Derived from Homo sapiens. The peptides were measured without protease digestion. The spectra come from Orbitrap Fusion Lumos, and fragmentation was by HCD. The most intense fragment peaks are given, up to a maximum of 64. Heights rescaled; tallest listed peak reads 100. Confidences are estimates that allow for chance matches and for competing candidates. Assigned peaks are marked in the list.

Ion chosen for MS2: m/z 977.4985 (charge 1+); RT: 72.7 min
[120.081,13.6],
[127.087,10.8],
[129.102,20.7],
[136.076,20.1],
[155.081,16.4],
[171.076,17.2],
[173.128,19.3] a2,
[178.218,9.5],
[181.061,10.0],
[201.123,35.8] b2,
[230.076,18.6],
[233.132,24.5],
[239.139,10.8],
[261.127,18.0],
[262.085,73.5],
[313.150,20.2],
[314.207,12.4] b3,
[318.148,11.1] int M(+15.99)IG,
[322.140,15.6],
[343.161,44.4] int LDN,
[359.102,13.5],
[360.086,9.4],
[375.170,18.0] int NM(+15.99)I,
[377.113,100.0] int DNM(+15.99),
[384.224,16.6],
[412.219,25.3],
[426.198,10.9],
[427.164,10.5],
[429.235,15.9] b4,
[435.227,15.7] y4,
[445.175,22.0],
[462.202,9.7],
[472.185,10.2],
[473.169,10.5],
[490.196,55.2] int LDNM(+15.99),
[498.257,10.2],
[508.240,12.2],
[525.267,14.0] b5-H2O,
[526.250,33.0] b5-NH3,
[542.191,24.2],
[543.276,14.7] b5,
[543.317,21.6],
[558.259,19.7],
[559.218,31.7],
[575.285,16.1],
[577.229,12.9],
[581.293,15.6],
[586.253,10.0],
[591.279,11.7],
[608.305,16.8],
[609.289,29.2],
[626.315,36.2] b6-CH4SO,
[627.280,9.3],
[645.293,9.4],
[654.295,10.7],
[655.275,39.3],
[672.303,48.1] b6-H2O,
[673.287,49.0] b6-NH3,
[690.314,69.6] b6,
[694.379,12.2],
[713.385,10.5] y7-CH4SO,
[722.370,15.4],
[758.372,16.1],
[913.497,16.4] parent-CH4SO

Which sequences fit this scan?
SLLDNM(+15.99)IGV
Reliability: 99%

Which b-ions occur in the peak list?
b2, b3, b4, b5 and b6.

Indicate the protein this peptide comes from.
Unconventional myosin-Ib (MYO1B, O43795), residues 9 to 17.

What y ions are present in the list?
y4.

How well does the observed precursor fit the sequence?
Expected m/z 977.4972; deviation +1.3 ppm.